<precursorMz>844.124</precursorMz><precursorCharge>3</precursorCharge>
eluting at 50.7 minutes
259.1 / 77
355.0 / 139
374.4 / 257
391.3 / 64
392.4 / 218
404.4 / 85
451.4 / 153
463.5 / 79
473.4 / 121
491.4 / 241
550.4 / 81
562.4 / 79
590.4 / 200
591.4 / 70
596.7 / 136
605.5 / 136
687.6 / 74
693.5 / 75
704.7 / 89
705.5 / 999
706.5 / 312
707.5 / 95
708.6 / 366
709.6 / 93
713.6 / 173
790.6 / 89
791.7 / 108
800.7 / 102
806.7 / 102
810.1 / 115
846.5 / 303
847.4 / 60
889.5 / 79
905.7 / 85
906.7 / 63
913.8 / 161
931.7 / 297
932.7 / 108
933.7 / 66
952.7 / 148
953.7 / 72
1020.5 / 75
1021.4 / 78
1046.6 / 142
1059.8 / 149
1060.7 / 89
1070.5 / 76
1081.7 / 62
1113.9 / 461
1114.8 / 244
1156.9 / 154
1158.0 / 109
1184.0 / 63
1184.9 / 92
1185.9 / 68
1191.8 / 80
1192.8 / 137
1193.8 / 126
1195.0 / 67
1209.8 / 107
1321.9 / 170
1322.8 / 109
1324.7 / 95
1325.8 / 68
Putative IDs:
1. (+304.21)-SVVDLIQFDQEEDTK(+304.21)R, 99%
Elemental formula: C96[13C]14H180N28[15N]2O37
Share of listed intensity explained: 57%
Source protein: Ufm1-specific protease 2 (Ufsp2, Q5XIB4)
Position in protein: 75-90
Ions assigned: y3²⁺ at 355.0 | b1 at 392.4 | a2 at 463.5 | b2-H2O at 473.4 | b2 or y9³⁺ at 491.4 | b3 at 590.4 | b3 13C at 591.4 | y7²⁺ at 605.5 | b4-H2O at 687.6 | b4 at 705.5 | b4 13C at 706.5 | y3 at 708.6 | y3 13C at 709.6 | y10-H2O²⁺ at 791.7 | y10²⁺ at 800.7 | y4-NH3 at 806.7 | y12²⁺ at 913.8 | b6 at 931.7 | b6 13C at 932.7 | y5 at 952.7 | b7 at 1059.8 | b7 13C at 1060.7 | y6 at 1081.7 | y7-H2O at 1191.8 | y7-NH3 at 1192.8 | y7-NH3 13C at 1193.8 | y7 at 1209.8 | b9 at 1321.9 | b9 13C at 1322.8 | y8 at 1324.7 | y8 13C at 1325.8

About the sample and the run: Origin (species): Rattus rattus. Conditions of this sample: material: INS-1E insulinoma cells; strain: INS-1E. The proteins were cleaved with trypsin. For these measurements the instrument was LTQ Orbitrap Velos and fragmentation was done by CID. Fragments were measured at unit resolution, so match them within 0.5 m/z.